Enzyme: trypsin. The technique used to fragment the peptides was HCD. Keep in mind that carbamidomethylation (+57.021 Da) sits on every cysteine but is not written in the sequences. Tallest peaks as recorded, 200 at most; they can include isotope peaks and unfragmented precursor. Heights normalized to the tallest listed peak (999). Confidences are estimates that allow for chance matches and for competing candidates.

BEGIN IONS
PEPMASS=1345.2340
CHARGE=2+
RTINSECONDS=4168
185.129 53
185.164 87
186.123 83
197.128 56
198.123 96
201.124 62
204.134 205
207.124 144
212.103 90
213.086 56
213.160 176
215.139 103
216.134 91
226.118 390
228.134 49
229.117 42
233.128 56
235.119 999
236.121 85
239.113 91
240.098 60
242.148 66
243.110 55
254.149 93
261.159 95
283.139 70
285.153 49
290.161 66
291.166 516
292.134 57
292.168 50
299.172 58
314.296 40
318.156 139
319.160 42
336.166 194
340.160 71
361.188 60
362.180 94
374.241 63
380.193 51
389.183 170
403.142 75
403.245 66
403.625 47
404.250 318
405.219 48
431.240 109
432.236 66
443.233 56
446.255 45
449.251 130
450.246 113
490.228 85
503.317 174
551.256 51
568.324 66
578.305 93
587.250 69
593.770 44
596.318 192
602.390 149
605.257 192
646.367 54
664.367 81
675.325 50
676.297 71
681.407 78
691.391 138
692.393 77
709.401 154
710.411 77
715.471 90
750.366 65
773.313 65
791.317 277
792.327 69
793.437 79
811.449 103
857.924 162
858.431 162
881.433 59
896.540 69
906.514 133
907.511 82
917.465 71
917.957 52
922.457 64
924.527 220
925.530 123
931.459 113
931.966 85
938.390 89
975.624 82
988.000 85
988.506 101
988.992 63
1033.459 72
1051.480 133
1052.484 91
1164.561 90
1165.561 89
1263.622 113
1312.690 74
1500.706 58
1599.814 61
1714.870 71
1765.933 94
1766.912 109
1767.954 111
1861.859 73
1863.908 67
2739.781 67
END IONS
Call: SKPHTLFLPQYTDADFILVVLSGK (prob. 0.50) / SKPHTIFLPQYTDADFILVVLSGK (prob. 0.50)
Peak identities for the first candidate: y2 at 204.134, y3 at 291.166, y4 at 404.250, y5 at 503.317, y6 at 602.390, y7 at 715.471, y9 at 975.624, y16 at 1765.933, b2 at 216.134, b4 at 450.246, b7 at 811.449, b8 at 924.527, b11 at 1312.690, b14 at 1599.814, b15(2+) at 857.924, b16(2+) at 931.459, b17(2+) at 988.000, y2-H2O at 186.123, b2-H2O at 198.123, b4-H2O at 432.236, b6-H2O at 646.367, b7-H2O at 793.437, b8-H2O at 906.514, b16-H2O(2+) at 922.457, a8 at 896.540, int PHT-H2O at 318.156, int PHT at 336.166, int LFL at 374.241, int PQY at 389.183, int TDAD at 403.142, int PHTL at 449.251, int PQYT at 490.228, int PHTLF at 596.318, int PQYTD at 605.257, int PQYTDA at 676.297, int PHTLFL at 709.401, y3 M+1 at 292.168, int PHT-H2O M+1 at 319.160, int PHTLFL M+1 at 710.411, b15(2+) M+1 at 858.431, b8-H2O M+1 at 907.511, b8 M+1 at 925.530, b16(2+) M+1 at 931.966, b17(2+) M+1 at 988.506